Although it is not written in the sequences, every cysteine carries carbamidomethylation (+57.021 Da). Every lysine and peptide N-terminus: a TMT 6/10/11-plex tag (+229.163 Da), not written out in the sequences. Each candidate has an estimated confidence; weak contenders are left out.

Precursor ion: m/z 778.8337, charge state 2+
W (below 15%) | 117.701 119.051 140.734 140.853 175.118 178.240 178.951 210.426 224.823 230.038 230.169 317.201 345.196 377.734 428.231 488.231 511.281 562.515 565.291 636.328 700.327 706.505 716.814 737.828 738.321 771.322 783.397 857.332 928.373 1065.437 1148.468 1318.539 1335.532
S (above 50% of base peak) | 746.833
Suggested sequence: DM[Oxidation]HAFQCSCR [90%]
Mods: oxidation on M2 | Chemical formula: C59[13C]4H98N19[15N]O20S3 | Theoretical neutral mass: 1555.6533 Da | Share of listed intensity explained: 77% | Bond coverage: 6 of 9 | Protein: Phenazine biosynthesis like protein domain containing (PBLD, A0ABI7ZBV2) | Species: Felis catus | Observed mass: 1555.653 Da | Order not shown by the fragments: F5-Q6, C7-C9
Fragment matches: {"precursor-CH4SO++": 746.833, "b(1)": 345.196, "y(9)-CH4SO": 1148.468, "y(7)": 928.373, "b(2)-CH4SO": 428.231, "y(6)": 857.332, "y(1)": 175.118, "tag ion": 230.169, "a(1)": 317.201, "b(3)-CH4SO": 565.291, "b(5)-CH4SO": 783.397, "y(8)": 1065.437, "b(4)-CH4SO": 636.328, "b(9)-CH4SO": 1318.539, "b(6)++": 488.231, "b(4)": 700.327}

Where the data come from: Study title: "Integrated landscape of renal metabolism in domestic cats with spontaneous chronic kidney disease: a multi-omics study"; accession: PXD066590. The sample under study is from Felis catus. Conditions of this sample: material: kidney cortex. The protease here was trypsin. Instrument | Orbitrap Fusion Lumos.